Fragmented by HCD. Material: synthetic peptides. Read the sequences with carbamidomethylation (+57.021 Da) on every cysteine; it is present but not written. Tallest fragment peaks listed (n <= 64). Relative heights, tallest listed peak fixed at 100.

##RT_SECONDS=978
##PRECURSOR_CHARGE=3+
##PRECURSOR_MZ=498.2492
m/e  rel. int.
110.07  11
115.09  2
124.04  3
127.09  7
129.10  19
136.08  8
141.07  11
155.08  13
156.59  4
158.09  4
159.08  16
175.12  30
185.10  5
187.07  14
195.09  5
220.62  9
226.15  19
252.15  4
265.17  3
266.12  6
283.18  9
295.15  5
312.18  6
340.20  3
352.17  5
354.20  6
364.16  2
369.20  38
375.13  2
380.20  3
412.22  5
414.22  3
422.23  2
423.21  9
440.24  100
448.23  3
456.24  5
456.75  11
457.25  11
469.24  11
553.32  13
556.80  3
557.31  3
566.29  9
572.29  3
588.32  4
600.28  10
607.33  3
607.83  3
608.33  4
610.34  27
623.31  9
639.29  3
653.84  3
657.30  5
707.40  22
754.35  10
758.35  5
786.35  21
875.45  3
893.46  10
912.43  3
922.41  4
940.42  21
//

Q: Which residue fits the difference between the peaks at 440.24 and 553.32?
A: The difference is 113.08, which corresponds to leucine or isoleucine (L/I), residue mass 113.08.

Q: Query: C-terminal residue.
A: Arginine [R].

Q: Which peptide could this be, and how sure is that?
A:
1) GEMGPKGEPGIAGHR (very strong, 99%)

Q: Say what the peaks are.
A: 110.07 = immonium H, 127.09 = int(GP-CO), 155.08 = int(GP), 156.59 = y2^2, 158.09 = y1-NH3, 159.08 = a2, 175.12 = y1, 185.10 = y3^2, 187.07 = b2, 195.09 = int(GH), 220.62 = y4^2, 226.15 = int(PK), 266.12 = int(AGH), 283.18 = int(GPK), 295.15 = y2-NH3, 312.18 = y2, 340.20 = int(GPKG), 352.17 = y3-NH3, 354.20 = y7^2, 369.20 = y3, 375.13 = b4, 412.22 = int(PKGE), 414.22 = int(MGPK), 422.23 = y4-H2O, 423.21 = y4-NH3, 440.24 = y4, 553.32 = y5, 566.29 = int(PKGEPG), 572.29 = a6, 588.32 = y12^2, 600.28 = b6, 610.34 = y6, 639.29 = b7-H2O, 653.84 = y13^2, 657.30 = b7, 707.40 = y7, 758.35 = a8, 786.35 = b8, 875.45 = y9-H2O, 893.46 = y9, 912.43 = a10, 922.41 = b10-H2O, 940.42 = b10

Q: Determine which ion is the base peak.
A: The peak at m/z 440.24 belongs to y4, i.e. the last 4 residues (AGHR), charge 1+.

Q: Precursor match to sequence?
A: Calc. m/z 498.2490, error +0.4 ppm.

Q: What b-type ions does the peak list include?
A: b2, b4, b6, b7, b8 and b10.

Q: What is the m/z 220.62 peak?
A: Peak m/z 220.62 -> y4^2: the last 4 residues (AGHR), charge 2+.